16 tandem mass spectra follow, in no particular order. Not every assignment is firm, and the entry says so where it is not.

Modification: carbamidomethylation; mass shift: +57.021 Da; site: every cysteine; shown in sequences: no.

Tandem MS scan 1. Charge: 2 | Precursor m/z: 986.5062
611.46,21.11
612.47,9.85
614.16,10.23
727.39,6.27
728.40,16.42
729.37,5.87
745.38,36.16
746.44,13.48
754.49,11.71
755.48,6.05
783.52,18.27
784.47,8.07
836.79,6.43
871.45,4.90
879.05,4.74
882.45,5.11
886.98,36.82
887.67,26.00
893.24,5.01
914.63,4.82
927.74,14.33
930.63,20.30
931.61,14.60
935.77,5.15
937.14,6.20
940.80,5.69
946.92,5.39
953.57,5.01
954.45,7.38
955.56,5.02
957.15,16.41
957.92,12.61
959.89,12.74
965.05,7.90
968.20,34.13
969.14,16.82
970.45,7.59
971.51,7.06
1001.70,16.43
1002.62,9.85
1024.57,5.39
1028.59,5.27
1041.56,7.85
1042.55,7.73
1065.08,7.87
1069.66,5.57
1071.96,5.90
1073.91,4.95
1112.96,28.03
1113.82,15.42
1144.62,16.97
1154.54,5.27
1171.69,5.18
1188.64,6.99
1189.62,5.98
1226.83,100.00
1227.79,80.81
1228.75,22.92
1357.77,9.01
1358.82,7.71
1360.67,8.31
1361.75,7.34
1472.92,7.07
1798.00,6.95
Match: DALAENMPGAAFGDPLLIR at M+1 (0.90)
Protein match: ubiquitinyl hydrolase 1 (CHLRE_07g336200v5, A0A2K3DKA3)
Ions assigned:
m/z 611.46: y5
m/z 783.52: y7
m/z 930.63: y8
m/z 1001.70: y9
m/z 1226.83: y12
m/z 1357.77: y13
m/z 893.24: y17(2+)
m/z 745.38: b7
m/z 970.45: b10
m/z 1041.56: b11
m/z 1188.64: b12
m/z 1360.67: b14
m/z 727.39: b7-H2O
m/z 728.40: b7-NH3
m/z 882.45: b9-NH3
m/z 953.57: b10-NH3
m/z 1024.57: b11-NH3
m/z 1171.69: b12-NH3
m/z 871.45: a9
m/z 614.16: y12(2+) or b6
m/z 612.47: y5 M+1
m/z 729.37: b7-NH3 M+1
m/z 746.44: b7 M+1
m/z 784.47: y7 M+1
m/z 931.61: y8 M+1
m/z 1002.62: y9 M+1
m/z 1189.62: b12 M+1
m/z 1227.79: y12 M+1
m/z 1358.82: y13 M+1
m/z 1361.75: b14 M+1

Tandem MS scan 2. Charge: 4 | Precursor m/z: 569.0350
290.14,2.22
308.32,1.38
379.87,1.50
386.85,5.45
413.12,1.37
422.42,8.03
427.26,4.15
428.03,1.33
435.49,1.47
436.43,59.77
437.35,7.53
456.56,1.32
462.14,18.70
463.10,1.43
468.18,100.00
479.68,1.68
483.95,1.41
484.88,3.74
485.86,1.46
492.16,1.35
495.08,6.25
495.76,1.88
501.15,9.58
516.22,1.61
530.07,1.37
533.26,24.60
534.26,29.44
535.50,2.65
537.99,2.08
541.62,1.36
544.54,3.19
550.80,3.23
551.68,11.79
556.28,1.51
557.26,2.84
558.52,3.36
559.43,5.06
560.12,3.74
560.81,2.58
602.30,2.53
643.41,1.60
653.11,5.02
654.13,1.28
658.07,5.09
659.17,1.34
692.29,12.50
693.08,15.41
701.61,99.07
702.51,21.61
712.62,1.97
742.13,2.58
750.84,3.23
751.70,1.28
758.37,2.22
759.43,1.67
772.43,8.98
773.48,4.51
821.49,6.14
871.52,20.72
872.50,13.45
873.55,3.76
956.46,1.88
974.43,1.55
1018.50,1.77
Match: LREPFEVPTSGAFWLHDDR at M+1 (0.99)
Protein match: Btz domain-containing protein (CHLRE_10g456700v5, A0A2K3DBK7)
Ions assigned:
m/z 290.14: y2
m/z 602.30: y10(2+)
m/z 653.11: y11(2+)
m/z 701.61: y12(2+)
m/z 468.18: y12(3+)
m/z 750.84: y13(2+)
m/z 501.15: y13(3+)
m/z 772.43: b6
m/z 386.85: b6(2+)
m/z 871.52: b7
m/z 436.43: b7(2+)
m/z 484.88: b8(2+)
m/z 692.29: y12-H2O(2+)
m/z 462.14: y12-H2O(3+)
m/z 773.48: b6 M+1
m/z 872.50: b7 M+1

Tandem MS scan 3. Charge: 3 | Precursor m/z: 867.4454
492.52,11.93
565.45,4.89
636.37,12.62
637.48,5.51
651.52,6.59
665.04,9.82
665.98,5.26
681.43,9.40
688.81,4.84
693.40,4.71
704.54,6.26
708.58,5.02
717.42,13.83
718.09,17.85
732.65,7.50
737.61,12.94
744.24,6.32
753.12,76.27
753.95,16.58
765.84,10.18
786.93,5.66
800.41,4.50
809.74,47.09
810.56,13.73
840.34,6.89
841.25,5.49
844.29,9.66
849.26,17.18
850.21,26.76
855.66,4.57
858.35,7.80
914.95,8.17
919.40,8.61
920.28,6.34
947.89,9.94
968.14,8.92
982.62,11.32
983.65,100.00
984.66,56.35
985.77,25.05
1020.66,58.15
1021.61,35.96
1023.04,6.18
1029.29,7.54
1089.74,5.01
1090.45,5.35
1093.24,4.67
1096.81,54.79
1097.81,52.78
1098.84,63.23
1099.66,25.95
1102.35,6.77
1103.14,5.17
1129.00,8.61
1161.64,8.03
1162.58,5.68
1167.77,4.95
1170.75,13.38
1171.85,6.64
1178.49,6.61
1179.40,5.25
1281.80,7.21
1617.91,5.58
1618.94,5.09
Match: PVAPEAAGPQDGASAGGALPELEVAVAR (0.90)
Protein match: Uncharacterized protein (CHLRE_12g548350v5, A0A2K3D6E0)
Ions assigned:
m/z 983.65: y9
m/z 492.52: y9(2+)
m/z 1096.81: y10
m/z 1167.77: y11
m/z 1281.80: y13
m/z 565.45: b6
m/z 636.37: b7
m/z 693.40: b8
m/z 1090.45: b12
m/z 1161.64: b13
m/z 688.81: b16(2+)
m/z 717.42: b17(2+)
m/z 753.12: b18(2+)
m/z 1617.91: b19
m/z 809.74: b19(2+)
m/z 1093.24: b24(2+)
m/z 1129.00: b25(2+)
m/z 651.52: b15-H2O(2+)
m/z 708.58: b17-H2O(2+)
m/z 849.26: b20-H2O(2+)
m/z 637.48: b7 M+1
m/z 984.66: y9 M+1
m/z 1162.58: b13 M+1
m/z 1618.94: b19 M+1

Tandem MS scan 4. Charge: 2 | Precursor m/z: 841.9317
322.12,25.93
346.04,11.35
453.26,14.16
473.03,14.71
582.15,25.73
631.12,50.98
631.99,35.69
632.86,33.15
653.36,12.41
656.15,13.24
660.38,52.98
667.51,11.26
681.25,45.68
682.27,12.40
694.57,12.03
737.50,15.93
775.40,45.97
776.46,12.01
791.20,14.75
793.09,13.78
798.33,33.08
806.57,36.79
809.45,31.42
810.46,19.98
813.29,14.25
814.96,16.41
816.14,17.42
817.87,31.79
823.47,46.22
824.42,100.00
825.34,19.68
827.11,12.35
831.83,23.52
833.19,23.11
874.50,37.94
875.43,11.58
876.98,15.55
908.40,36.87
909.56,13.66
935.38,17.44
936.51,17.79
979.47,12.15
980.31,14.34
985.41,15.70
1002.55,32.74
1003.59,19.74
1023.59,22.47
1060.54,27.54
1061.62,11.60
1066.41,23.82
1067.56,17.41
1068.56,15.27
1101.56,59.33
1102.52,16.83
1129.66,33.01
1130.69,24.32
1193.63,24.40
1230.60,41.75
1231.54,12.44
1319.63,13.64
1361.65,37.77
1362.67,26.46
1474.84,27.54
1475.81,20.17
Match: AHLMEVQVN[+0.9840]GGTVAQK (0.99)
Ions assigned:
m/z 660.38: y7
m/z 775.40: y8
m/z 874.50: y9
m/z 1002.55: y10
m/z 1101.56: y11
m/z 1230.60: y12
m/z 1361.65: y13
m/z 1474.84: y14
m/z 806.57: y15(2+)
m/z 322.12: b3
m/z 453.26: b4
m/z 582.15: b5
m/z 681.25: b6
m/z 809.45: b7
m/z 908.40: b8
m/z 1023.59: b9
m/z 1319.63: b13-H2O
m/z 653.36: a6
m/z 833.19: p-H2O(2+)
m/z 682.27: b6 M+1
m/z 776.46: y8 M+1
m/z 810.46: b7 M+1
m/z 875.43: y9 M+1
m/z 909.56: b8 M+1
m/z 1003.59: y10 M+1
m/z 1102.52: y11 M+1
m/z 1231.54: y12 M+1
m/z 1362.67: y13 M+1
m/z 1475.81: y14 M+1

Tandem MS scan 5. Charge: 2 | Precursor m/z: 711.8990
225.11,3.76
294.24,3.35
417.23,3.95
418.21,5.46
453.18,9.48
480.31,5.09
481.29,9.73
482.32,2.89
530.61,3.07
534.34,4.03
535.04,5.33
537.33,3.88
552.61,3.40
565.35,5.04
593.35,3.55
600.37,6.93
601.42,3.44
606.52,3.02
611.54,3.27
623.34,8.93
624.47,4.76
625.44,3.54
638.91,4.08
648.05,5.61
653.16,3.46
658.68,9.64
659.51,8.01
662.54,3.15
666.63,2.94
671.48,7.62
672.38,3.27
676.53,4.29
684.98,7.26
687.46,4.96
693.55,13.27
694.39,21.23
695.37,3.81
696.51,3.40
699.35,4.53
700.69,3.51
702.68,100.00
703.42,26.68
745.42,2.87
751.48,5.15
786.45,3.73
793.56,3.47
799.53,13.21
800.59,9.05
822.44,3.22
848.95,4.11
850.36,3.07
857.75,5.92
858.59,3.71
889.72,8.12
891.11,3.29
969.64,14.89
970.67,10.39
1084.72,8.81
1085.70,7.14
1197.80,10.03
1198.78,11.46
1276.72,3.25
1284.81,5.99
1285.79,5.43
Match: HSLDGIQAGAALLR at M+1 (0.99)
Protein match: Uncharacterized protein (CHLRE_06g280050v5, A0A2K3DPK1)
Ions assigned:
m/z 600.37: y6
m/z 671.48: y7
m/z 799.53: y8
m/z 969.64: y10
m/z 1084.72: y11
m/z 1197.80: y12
m/z 1284.81: y13
m/z 225.11: b2
m/z 453.18: b4
m/z 623.34: b6
m/z 751.48: b7
m/z 822.44: b8
m/z 702.68: p-H2O(2+)
m/z 601.42: y6 M+1
m/z 624.47: b6 M+1
m/z 672.38: y7 M+1
m/z 970.67: y10 M+1
m/z 1085.70: y11 M+1
m/z 1285.79: y13 M+1

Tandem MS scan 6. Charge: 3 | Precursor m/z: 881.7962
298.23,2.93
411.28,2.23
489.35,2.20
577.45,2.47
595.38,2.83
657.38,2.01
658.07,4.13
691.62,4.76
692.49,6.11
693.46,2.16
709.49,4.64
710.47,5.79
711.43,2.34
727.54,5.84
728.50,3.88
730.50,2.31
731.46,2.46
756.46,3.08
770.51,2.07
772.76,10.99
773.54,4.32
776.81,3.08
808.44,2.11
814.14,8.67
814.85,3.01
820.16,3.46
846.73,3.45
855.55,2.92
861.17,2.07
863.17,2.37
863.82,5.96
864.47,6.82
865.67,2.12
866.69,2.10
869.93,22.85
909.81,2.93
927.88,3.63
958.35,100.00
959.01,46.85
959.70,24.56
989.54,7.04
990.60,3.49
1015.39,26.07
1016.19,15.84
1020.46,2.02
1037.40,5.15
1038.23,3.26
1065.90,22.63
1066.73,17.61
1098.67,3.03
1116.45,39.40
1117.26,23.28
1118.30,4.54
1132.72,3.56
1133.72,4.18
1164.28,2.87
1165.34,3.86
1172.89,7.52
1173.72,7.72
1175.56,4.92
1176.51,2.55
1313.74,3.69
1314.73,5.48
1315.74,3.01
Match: LALLTTNPPVTFTSPKPATSDCPGR at M+2 (0.85); LALLTTN[+0.9840]PPVTFTSPKPATSDCPGR at M+1 (0.05)
Deamidation and a 13C precursor both add about 1 Da.
Protein match: Pherophorin domain-containing protein (CHLRE_14g609850v5, A0A2K3CX54)
Ions assigned (first sequence):
m/z 489.35: y4
m/z 691.62: y6
m/z 863.82: y8
m/z 861.17: y16(2+)
m/z 909.81: y17(2+)
m/z 958.35: y18(2+)
m/z 1015.39: y19(2+)
m/z 1065.90: y20(2+)
m/z 1116.45: y21(2+)
m/z 1172.89: y22(2+)
m/z 727.54: b7
m/z 814.14: y23-H2O(3+)

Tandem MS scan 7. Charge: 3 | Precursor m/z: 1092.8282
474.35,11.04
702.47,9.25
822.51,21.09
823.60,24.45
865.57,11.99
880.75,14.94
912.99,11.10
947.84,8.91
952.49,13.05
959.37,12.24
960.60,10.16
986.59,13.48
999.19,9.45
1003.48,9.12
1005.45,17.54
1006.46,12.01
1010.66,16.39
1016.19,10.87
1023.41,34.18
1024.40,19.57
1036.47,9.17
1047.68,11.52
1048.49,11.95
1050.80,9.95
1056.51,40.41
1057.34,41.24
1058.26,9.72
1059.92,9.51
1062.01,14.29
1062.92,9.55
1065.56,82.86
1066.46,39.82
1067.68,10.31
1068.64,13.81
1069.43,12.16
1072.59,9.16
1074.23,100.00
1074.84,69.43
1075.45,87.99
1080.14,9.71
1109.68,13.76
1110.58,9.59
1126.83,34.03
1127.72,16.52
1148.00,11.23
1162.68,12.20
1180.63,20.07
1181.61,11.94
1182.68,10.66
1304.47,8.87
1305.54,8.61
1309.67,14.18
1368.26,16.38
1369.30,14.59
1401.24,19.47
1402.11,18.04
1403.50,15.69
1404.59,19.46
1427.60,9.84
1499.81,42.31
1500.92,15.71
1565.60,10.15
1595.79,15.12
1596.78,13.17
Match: TGDDM[+15.9949]ETDAAPALVADTSTSEADEDLYTILK at M+2 (0.90)
Protein match: 26S proteasome regulatory subunit 6B homolog (CHLRE_09g402450v5, A0A2K3DCQ1)
Ions assigned:
m/z 474.35: y4
m/z 865.57: y7
m/z 1109.68: y9
m/z 1180.63: y10
m/z 1309.67: y11
m/z 1126.83: y21(2+)
m/z 952.49: b9
m/z 1023.41: b10
m/z 1304.47: b13
m/z 1403.50: b14
m/z 1401.24: b27(2+)
m/z 1005.45: b10-H2O
m/z 1074.84: b22-H2O(2+)
m/z 1006.46: b10-H2O M+1
m/z 1024.40: b10 M+1
m/z 1110.58: y9 M+1
m/z 1181.61: y10 M+1
m/z 1305.54: b13 M+1

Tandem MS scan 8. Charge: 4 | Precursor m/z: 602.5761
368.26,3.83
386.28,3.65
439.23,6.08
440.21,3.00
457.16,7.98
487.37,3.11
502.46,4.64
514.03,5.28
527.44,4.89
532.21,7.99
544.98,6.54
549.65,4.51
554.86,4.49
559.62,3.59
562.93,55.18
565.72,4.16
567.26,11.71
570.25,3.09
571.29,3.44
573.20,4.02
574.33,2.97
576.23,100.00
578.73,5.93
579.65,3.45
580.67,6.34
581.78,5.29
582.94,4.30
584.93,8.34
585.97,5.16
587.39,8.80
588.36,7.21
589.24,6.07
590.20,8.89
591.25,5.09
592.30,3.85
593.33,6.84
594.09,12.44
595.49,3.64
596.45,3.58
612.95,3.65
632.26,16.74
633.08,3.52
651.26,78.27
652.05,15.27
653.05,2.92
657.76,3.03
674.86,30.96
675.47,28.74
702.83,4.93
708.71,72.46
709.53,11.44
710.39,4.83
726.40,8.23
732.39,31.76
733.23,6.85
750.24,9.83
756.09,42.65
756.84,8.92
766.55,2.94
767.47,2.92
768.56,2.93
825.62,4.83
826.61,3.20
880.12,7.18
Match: no confident match

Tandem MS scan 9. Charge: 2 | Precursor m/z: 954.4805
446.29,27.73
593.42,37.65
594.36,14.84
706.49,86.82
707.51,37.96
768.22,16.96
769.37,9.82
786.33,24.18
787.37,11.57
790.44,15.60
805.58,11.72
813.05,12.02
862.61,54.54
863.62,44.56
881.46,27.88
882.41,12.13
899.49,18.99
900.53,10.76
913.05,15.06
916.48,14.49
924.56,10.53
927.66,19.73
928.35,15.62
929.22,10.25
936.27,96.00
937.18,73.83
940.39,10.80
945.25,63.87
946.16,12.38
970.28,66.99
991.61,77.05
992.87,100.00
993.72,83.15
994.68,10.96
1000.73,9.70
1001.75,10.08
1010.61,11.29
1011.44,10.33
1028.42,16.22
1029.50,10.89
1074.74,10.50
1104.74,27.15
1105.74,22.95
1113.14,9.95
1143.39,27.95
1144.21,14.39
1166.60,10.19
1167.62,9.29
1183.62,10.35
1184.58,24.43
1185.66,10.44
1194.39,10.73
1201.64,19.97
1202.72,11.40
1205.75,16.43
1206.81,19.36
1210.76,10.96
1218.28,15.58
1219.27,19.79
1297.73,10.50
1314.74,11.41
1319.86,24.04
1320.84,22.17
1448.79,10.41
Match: QDNTENTIEGVLFSALR at M+1 (0.99)
Protein match: Pseudouridine synthase I TruA alpha/beta domain-containing protein (CHLRE_02g086050v5, A0A2K3E0W3)
Ions assigned:
m/z 446.29: y4
m/z 593.42: y5
m/z 706.49: y6
m/z 805.58: y7
m/z 862.61: y8
m/z 991.61: y9
m/z 1104.74: y10
m/z 1205.75: y11
m/z 1319.86: y12
m/z 1448.79: y13
m/z 916.48: b8
m/z 1201.64: b11
m/z 1314.74: b12
m/z 786.33: b7-NH3
m/z 899.49: b8-NH3
m/z 1028.42: b9-NH3
m/z 1183.62: b11-H2O
m/z 1184.58: b11-NH3
m/z 1297.73: b12-NH3
m/z 945.25: p-H2O(2+)
m/z 594.36: y5 M+1
m/z 707.51: y6 M+1
m/z 787.37: b7-NH3 M+1
m/z 900.53: b8-NH3 M+1
m/z 1029.50: b9-NH3 M+1
m/z 1105.74: y10 M+1
m/z 1185.66: b11-NH3 M+1
m/z 1202.72: b11 M+1
m/z 1320.84: y12 M+1

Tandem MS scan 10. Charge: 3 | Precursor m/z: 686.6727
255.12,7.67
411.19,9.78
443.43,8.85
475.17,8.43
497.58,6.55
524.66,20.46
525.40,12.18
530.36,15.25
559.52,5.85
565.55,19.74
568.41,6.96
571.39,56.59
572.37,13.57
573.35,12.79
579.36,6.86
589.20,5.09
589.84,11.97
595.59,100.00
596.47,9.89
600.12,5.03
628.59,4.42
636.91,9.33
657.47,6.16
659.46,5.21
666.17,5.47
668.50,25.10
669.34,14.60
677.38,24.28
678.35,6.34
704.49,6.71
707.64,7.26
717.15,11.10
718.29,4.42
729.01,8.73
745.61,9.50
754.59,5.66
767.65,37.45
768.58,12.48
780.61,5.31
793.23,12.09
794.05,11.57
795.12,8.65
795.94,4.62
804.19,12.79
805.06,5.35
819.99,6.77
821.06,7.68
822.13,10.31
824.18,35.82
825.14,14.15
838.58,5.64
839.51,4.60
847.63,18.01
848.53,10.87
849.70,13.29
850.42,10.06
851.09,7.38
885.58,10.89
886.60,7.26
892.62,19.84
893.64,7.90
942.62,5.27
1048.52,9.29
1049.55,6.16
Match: SWHLTCSNWPSKPLTSR at M+1 (0.99)
Protein match: RING-type E3 ubiquitin transferase (CHLRE_02g142286v5, A0A2K3E4D2)
Ions assigned:
m/z 885.58: y8
m/z 443.43: y8(2+)
m/z 636.91: y11(2+)
m/z 717.15: y12(2+)
m/z 767.65: y13(2+)
m/z 824.18: y14(2+)
m/z 892.62: y15(2+)
m/z 595.59: y15(3+)
m/z 411.19: b3
m/z 886.60: y8 M+1

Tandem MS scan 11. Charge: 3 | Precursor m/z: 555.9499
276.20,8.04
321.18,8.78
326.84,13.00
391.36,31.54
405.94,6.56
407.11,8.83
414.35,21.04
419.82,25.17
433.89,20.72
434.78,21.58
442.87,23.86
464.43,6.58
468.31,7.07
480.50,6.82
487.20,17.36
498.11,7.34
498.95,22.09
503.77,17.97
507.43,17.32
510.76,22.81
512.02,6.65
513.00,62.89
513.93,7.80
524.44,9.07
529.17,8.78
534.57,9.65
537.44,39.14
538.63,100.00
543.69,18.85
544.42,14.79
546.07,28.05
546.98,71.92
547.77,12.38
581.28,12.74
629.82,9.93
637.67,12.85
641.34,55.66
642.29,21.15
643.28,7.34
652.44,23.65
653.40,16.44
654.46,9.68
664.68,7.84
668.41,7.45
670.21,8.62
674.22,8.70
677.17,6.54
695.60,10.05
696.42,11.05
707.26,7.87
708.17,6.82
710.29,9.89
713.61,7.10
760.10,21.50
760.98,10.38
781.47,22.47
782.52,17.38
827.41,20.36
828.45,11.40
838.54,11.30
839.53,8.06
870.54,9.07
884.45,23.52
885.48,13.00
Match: KPIELAEGWSFMEK at M+1 (0.99)
Protein match: Cullin family profile domain-containing protein (CHLRE_17g734400v5, A0A2K3CR94)
Ions assigned:
m/z 276.20: y2
m/z 407.11: y3
m/z 641.34: y5
m/z 827.41: y6
m/z 414.35: y6(2+)
m/z 884.45: y7
m/z 442.87: y7(2+)
m/z 507.43: y8(2+)
m/z 468.31: b4
m/z 652.44: b6
m/z 326.84: b6(2+)
m/z 781.47: b7
m/z 391.36: b7(2+)
m/z 838.54: b8
m/z 419.82: b8(2+)
m/z 513.00: b9(2+)
m/z 629.82: b11(2+)
m/z 695.60: b12(2+)
m/z 321.18: y5(2+) or b3-H2O
m/z 760.10: b13(2+) or y13-H2O(2+)
m/z 642.29: y5 M+1
m/z 828.45: y6 M+1
m/z 885.48: y7 M+1

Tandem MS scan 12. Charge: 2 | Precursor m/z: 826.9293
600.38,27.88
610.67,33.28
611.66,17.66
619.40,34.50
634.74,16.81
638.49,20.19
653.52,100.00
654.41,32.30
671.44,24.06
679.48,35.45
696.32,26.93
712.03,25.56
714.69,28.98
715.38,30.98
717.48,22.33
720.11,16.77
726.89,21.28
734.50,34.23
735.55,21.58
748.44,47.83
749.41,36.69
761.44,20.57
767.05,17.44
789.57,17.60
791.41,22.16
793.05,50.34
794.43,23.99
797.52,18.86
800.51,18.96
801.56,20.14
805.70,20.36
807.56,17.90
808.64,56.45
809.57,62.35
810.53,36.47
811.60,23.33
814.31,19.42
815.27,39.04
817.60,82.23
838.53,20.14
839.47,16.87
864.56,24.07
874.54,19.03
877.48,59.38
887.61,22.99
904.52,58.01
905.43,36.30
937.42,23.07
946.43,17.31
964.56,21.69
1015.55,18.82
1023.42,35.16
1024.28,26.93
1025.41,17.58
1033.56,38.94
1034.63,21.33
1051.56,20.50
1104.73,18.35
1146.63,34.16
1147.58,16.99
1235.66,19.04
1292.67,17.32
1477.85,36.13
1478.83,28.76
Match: LVLYSGRDEAMLER at M+1 (0.99)
Protein match: U3 small nucleolar RNA-associated protein 22 (CHLRE_07g332800v5, A0A2K3DK03)
Ions assigned:
m/z 619.40: y5
m/z 748.44: y6
m/z 789.57: b7
m/z 904.52: b8
m/z 1033.56: b9
m/z 1104.73: b10
m/z 1235.66: b11
m/z 1477.85: b13
m/z 887.61: b8-NH3
m/z 1015.55: b9-H2O
m/z 817.60: p-H2O(2+)
m/z 905.43: b8 M+1
m/z 1034.63: b9 M+1
m/z 1478.83: b13 M+1

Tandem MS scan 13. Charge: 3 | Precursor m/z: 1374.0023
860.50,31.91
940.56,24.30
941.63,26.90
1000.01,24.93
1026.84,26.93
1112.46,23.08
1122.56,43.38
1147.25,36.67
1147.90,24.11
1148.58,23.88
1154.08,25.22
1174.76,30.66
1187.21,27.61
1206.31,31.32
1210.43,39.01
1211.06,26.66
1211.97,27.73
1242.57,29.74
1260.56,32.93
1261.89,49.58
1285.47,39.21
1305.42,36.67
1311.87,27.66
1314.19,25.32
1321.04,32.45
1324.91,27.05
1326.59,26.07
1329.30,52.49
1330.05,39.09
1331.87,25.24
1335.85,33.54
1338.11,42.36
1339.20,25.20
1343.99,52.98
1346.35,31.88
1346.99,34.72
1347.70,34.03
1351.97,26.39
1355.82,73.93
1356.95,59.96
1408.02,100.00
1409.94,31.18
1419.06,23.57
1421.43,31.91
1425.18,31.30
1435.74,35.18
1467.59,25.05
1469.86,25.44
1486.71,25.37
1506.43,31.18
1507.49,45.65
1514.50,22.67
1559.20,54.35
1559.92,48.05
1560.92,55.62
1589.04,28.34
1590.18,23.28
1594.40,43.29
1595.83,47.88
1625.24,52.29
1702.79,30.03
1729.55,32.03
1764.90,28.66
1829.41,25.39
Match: LAEAQEQVAGLQDQ[+0.9840]LSANTETLSETASALSEAQAAEASQR at M+2 (0.20); LAEAQEQVAGLQ[+0.9840]DQLSANTETLSETASALSEAQAAEASQR at M+2 (0.15); LAEAQEQVAGLQDQLSANTETLSETASALSEAQAAEASQR at M+3 (0.10); LAEAQ[+0.9840]EQVAGLQDQLSANTETLSETASALSEAQAAEASQR at M+2 (0.05)
Deamidation and a 13C precursor both add about 1 Da.
Ions assigned (first sequence):
m/z 860.50: y8
m/z 1147.25: y11
m/z 1260.56: y12
m/z 1261.89: y25(2+)
m/z 1625.24: y32(2+)
m/z 940.56: b9
m/z 1595.83: b15
m/z 1486.71: b29(2+)
m/z 1594.40: b31(2+)
m/z 1729.55: b34(2+)
m/z 1764.90: b35(2+)
m/z 1829.41: b36(2+)
m/z 1242.57: y12-H2O

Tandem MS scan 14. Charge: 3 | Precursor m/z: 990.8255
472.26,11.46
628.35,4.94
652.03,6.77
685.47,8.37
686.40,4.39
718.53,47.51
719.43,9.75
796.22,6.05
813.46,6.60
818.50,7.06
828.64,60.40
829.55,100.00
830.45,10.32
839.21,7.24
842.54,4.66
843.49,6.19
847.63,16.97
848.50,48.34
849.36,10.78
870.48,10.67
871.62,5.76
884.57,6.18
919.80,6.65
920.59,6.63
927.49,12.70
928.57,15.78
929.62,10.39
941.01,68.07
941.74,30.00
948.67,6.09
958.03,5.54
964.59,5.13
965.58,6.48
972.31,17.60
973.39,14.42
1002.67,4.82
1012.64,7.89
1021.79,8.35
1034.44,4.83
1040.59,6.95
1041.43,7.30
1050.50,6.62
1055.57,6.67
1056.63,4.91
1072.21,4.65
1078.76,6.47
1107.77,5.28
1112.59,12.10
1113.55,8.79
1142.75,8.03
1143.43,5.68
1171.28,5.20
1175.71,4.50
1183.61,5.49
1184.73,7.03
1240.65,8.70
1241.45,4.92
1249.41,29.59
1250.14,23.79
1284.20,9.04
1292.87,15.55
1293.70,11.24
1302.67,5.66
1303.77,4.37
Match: LNLFEHASQPAASSSSSAAGGAGGGAGGVSPLR at M+2 (0.85); LN[+0.9840]LFEHASQPAASSSSSAAGGAGGGAGGVSPLR at M+1 (0.05)
Deamidation and a 13C precursor both add about 1 Da.
Protein match: Non-specific serine/threonine protein kinase (CHLRE_02g088750v5, A0A2K3E138)
Ions assigned (first sequence):
m/z 472.26: y4
m/z 628.35: y6
m/z 685.47: y7
m/z 813.46: y9
m/z 870.48: y10
m/z 927.49: y11
m/z 1055.57: y13
m/z 1112.59: y14
m/z 1183.61: y15
m/z 1040.59: b9
m/z 1021.79: b22(2+)
m/z 1078.76: b24(2+)
m/z 1142.75: b26(2+)
m/z 1171.28: b27(2+)
m/z 1249.41: b29(2+)
m/z 1292.87: b30(2+)
m/z 686.40: y7 M+1
m/z 871.62: y10 M+1
m/z 1056.63: y13 M+1
m/z 1113.55: y14 M+1

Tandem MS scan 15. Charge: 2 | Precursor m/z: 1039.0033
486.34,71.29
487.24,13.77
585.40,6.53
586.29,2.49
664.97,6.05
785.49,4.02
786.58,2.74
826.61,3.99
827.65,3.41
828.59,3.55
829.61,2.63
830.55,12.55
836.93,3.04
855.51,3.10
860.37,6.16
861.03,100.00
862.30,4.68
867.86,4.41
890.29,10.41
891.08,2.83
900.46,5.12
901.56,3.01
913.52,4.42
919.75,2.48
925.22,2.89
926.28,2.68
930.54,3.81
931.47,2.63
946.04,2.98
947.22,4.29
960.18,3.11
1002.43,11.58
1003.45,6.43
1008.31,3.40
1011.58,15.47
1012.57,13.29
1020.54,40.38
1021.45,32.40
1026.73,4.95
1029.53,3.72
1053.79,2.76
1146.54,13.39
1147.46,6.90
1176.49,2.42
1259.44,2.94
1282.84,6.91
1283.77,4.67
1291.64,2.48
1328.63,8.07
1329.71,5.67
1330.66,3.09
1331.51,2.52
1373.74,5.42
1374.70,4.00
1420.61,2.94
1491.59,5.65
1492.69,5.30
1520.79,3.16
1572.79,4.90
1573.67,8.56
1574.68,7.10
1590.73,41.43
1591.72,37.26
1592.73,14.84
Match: LAEELM[+15.9949]NLDMDEAVPLTR at M+1 (0.99)
Ions assigned:
m/z 486.34: y4
m/z 585.40: y5
m/z 785.49: y7
m/z 900.46: y8
m/z 1146.54: y10
m/z 1373.74: y12
m/z 1520.79: y13
m/z 930.54: b8
m/z 1176.49: b10
m/z 1291.64: b11
m/z 1420.61: b12
m/z 1491.59: b13
m/z 1590.73: b14
m/z 913.52: b8-NH3
m/z 1572.79: b14-H2O
m/z 1573.67: b14-NH3
m/z 1029.53: p-H2O(2+)
m/z 487.24: y4 M+1
m/z 586.29: y5 M+1
m/z 901.56: y8 M+1
m/z 931.47: b8 M+1
m/z 1147.46: y10 M+1
m/z 1374.70: y12 M+1
m/z 1492.69: b13 M+1
m/z 1574.68: b14-NH3 M+1
m/z 1591.72: b14 M+1

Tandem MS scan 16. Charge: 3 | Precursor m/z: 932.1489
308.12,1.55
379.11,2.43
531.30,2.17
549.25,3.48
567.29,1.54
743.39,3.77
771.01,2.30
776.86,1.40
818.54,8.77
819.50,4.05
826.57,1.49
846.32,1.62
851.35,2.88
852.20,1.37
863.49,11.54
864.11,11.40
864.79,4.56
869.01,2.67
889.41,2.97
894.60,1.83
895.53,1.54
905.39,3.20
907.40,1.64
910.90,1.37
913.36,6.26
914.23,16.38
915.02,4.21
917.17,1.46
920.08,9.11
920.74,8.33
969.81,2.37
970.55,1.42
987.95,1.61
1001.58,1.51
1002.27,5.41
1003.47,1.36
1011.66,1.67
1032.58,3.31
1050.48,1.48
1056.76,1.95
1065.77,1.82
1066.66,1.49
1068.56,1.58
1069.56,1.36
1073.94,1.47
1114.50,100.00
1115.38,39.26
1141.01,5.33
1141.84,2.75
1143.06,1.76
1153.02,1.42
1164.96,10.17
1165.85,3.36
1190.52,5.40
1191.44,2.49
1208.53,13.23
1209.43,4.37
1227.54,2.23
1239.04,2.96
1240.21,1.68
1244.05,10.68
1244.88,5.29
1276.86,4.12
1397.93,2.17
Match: FCASTPQYLPGSDLLLLAALSEDRR at M+1 (0.98)
Ions assigned:
m/z 863.49: y16(2+)
m/z 920.08: y17(2+)
m/z 1114.50: y20(2+)
m/z 1164.96: y21(2+)
m/z 1208.53: y22(2+)
m/z 1244.05: y23(2+)
m/z 379.11: b3
m/z 549.25: b5-H2O

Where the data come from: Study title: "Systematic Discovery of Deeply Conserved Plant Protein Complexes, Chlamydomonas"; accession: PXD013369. The material is from Chlamydomonas reinhardtii. Protein digestion was performed with trypsin. Expect fragment mass errors of up to 0.5 m/z.